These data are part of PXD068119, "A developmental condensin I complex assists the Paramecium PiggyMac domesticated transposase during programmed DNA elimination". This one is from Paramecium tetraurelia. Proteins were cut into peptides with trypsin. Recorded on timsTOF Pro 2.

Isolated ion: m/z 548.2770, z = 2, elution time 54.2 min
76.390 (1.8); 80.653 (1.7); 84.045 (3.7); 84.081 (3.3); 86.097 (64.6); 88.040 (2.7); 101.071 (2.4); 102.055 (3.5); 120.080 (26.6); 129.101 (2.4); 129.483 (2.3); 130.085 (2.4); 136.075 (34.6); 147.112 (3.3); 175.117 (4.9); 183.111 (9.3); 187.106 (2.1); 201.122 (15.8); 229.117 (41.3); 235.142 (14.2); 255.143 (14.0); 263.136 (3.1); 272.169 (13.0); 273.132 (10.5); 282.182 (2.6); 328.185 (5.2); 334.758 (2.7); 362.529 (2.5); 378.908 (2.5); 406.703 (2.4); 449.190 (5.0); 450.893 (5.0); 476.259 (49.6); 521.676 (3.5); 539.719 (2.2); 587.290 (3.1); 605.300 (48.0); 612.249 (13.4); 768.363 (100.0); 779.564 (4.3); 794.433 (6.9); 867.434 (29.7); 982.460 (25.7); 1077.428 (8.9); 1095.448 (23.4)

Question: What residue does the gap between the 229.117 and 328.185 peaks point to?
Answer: The two peaks differ by 99.068; this matches valine (V), residue mass 99.068.

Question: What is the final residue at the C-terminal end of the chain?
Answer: Arginine (R).

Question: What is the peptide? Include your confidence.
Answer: LDVYEGFPR
Match probability: 0.99

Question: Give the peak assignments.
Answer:
Imm-E-18	84.045
Imm-L/I	86.097
Imm-D	88.040
Imm-E	102.055
Imm-F	120.080
Imm-Y	136.075
y1	175.117
a2	201.122
b2	229.117
VY-28 internal	235.142
y2-17	255.143
VY internal	263.136
y2	272.169
b3	328.185
y4	476.259
y5-18	587.290
y5	605.300
y6	768.363
y7	867.434
y8	982.460

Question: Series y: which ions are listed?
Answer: y1, y2, y4, y5, y6, y7 and y8.

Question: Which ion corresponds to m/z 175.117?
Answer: Peak at m/z 175.117, assigned y1: the last residue (R), charge 1+.

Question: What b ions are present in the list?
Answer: b2 and b3.